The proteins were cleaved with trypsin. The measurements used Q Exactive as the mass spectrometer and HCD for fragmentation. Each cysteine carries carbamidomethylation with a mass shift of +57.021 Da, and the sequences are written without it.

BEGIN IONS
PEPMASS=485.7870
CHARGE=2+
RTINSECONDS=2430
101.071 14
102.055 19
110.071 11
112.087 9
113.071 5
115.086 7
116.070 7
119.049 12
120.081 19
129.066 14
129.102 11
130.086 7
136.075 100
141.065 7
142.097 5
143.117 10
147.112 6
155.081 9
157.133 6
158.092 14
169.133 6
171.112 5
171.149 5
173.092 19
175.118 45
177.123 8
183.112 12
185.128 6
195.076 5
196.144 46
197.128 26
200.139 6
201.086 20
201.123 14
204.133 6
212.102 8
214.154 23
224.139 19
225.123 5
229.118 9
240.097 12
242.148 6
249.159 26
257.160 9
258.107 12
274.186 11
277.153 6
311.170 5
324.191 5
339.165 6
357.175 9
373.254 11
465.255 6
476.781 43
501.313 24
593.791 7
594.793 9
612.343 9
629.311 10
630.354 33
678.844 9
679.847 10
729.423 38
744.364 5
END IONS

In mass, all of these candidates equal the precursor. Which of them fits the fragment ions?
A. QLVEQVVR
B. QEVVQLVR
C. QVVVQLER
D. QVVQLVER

The answer is A, QLVEQVVR. Matched b and y fragment ions: 7 for A, 4 for B, 1 for C and 1 for D.

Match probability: 99%
Peak identities: 101.071 is a1; 102.055 is imm E; 112.087 is imm R-NH3; 158.092 is y1-NH3; 175.118 is y1; 214.154 is a2; 224.139 is b2-H2O; 225.123 is b2-NH3; 242.148 is b2; 257.160 is y2-NH3; 274.186 is y2; 324.191 is b3-NH3; 339.165 is VEQ-H2O internal; 357.175 is VEQ internal; 373.254 is y3; 476.781 is p-H2O++; 501.313 is y4; 612.343 is y5-H2O; 630.354 is y5; 729.423 is y6